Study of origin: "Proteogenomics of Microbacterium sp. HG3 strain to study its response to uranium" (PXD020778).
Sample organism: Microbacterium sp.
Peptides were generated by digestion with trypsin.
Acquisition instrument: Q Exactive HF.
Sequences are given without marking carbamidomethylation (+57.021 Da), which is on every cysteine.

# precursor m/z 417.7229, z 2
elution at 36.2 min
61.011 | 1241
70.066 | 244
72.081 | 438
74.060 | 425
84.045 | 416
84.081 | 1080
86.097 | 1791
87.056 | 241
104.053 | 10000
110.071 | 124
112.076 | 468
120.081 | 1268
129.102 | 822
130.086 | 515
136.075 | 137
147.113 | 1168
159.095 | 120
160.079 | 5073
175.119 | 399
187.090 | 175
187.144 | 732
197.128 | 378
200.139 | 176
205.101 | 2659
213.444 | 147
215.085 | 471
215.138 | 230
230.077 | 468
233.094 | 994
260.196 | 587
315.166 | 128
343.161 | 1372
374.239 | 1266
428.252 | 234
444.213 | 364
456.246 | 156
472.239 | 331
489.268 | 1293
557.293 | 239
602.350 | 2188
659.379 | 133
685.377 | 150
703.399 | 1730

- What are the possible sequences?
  {"MTLDNLK": "confident, 99%"}

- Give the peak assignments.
  Imm-M 104.053 | a2 205.101 | y5 602.350 | Imm-L/I 86.097 | y6 703.399 | internal-LDN 343.161 | y4 489.268 | y3 374.239 | y1 147.113 | Imm-K-NH3 84.081 | b2 233.094 | y1-H2O 129.102 | internal-TL-CO 187.144 | y2 260.196 | y1-NH3 130.086 | b2-H2O 215.085 | internal-DN 230.077 | Imm-T 74.060 | internal-TL-H2O 197.128 | y4-NH3 472.239 | Imm-N 87.056 | internal-TL 215.138 | internal-LDNL 456.246